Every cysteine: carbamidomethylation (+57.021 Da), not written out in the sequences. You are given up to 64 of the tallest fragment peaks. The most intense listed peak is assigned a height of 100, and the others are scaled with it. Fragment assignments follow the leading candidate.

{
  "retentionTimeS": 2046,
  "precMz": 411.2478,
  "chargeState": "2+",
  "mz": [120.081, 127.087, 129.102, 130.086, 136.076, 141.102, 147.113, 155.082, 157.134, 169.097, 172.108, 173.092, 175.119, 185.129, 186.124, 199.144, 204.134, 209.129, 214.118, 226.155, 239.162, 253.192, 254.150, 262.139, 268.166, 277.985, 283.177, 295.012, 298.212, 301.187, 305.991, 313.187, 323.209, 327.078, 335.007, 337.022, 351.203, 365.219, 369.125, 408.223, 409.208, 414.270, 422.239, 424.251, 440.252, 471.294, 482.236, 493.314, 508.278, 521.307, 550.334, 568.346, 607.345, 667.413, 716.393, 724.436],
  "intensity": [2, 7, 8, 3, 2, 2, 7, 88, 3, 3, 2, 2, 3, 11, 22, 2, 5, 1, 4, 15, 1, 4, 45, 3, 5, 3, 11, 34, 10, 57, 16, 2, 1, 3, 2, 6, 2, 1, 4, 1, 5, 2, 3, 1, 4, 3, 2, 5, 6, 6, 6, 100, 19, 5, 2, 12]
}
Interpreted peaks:
| m/z | ion |
|---|---|
| 147.113 | y1 |
| 204.134 | y2 |
| 301.187 | y3 |
| 414.270 | y4 |
| 471.294 | y5 |
| 568.346 | y6 |
| 667.413 | y7 |
| 724.436 | y8 |
| 155.082 | b2 |
| 254.150 | b3 |
| 351.203 | b4 |
| 408.223 | b5 |
| 521.307 | b6 |
| 129.102 | y1-H2O |
| 130.086 | y1-NH3 |
| 186.124 | y2-H2O |
| 283.177 | y3-H2O |
| 127.087 | a2 |
| 226.155 | a3 |
| 323.209 | a4 |
| 493.314 | a6 |
| 268.166 | int(PGL) |
| 365.219 | int(PGLP) |
| 422.239 | int(PGLPG) |
Top candidate: PGVPGLPGK
Estimated confidence: 0.99
Formula: C38H64N10O10; Matched intensity: 71%; Bond coverage: 8 of 8

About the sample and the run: The sample analysed here came from Homo sapiens. Digestion protease: trypsin. The fragmentation method was HCD.